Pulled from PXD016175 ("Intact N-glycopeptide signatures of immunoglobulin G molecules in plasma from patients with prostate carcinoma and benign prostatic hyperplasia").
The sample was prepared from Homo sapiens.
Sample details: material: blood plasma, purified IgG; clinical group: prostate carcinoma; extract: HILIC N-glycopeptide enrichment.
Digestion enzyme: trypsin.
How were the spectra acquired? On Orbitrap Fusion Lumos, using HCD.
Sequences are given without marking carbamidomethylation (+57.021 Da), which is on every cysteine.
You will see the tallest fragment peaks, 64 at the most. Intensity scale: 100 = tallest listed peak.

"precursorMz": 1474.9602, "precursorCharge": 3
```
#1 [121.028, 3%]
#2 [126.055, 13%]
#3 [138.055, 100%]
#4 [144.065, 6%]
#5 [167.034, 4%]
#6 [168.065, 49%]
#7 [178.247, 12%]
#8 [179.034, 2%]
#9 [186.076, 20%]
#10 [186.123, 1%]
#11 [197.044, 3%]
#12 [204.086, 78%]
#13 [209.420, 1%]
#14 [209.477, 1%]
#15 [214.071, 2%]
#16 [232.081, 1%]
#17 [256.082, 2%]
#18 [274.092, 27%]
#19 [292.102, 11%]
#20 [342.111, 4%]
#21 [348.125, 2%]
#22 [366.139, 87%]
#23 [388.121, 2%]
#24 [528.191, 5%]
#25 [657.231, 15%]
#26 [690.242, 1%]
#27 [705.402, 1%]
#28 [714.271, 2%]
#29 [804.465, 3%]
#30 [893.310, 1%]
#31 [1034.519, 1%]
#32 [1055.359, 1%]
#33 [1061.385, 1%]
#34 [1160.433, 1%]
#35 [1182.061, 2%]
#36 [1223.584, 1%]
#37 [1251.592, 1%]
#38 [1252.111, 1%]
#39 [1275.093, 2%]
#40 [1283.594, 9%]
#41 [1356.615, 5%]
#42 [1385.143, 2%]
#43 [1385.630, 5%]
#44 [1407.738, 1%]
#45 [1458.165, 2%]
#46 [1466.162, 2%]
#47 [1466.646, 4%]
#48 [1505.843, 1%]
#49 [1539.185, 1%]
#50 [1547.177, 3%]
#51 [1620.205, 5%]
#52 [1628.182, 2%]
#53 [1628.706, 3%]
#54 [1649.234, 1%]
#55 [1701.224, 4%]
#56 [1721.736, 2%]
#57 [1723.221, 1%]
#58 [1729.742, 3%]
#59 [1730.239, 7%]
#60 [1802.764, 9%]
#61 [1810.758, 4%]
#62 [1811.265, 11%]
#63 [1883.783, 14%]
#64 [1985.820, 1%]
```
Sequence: LAGKPTHVNVSVVM[+15.9949]AEVDGTCY plus an N-glycan near 2060 Da; its composition is open
Est. probability: 0.90
Neutral mass: 4421.859 Da
Identified fragments: 342.111 y2, 714.271 y6, 1061.385 y9, 705.402 b7, 804.465 b8, 138.055 HexNAc fragment, 144.065 HexNAc fragment, 168.065 HexNAc-2H2O, 186.076 HexNAc-H2O, 204.086 HexNAc, 274.092 NeuAc-H2O, 292.102 NeuAc, 366.139 HexHexNAc, 528.191 Hex2HexNAc, 657.231 HexHexNAcNeuAc, 1182.061 Y0^2, 1283.594 Y1^2, 1356.615 Y1+Fuc^2, 1385.143 Y2^2, 1458.165 Y2+Fuc^2, 1466.162 Y3^2, 1547.177 Y4^2, 186.123 GK internal